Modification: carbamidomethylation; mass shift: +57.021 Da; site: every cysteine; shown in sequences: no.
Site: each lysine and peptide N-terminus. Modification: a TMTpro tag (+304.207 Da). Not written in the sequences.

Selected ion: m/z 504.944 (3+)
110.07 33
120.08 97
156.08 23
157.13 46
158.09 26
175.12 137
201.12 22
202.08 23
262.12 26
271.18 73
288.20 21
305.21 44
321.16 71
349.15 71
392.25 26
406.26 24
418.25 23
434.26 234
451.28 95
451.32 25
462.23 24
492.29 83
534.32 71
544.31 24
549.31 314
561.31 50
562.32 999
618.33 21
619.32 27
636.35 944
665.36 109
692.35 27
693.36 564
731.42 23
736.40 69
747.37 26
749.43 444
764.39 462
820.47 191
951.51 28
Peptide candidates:
  EQMAISGGFIR: 99%
Molecular formula: C60[13C]7H110N16[15N]2O19S
Theoretical neutral mass: 1511.8091 Da
Share of listed intensity explained: 93%
Bonds covered: 9 of 10
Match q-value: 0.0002
Source protein: Synaptosomal-associated protein 25 (Snap25, P60881)
Stretches of unproven order: G8-F9
Peak assignments:
ion	m/z
y1	175.12
y2	288.20
y4	492.29
y5	549.31
y6	636.35
y7	749.43
y8	820.47
y9	951.51
b1	434.26
b2	562.32
b3	693.36
b4	764.39
y1-NH3	158.09
y2-NH3	271.18
y3-NH3	418.25
y6-H2O	618.33
y6-NH3	619.32
y7-H2O	731.42
b2-H2O	544.31
b4-NH3	747.37
a1	406.26
a2	534.32
a3	665.36
a4	736.40
int(IS)	201.12
int(SGG)	202.08
int(GGF)	262.12
int(SGGF)	349.15
Imm-F	120.08
whole tag	305.21

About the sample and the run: Organism(s): Rattus norvegicus. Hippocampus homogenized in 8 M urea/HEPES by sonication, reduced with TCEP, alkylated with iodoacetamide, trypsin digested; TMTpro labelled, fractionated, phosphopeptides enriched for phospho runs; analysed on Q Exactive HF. The digestion used trypsin. The instrument in this experiment was Q Exactive HF.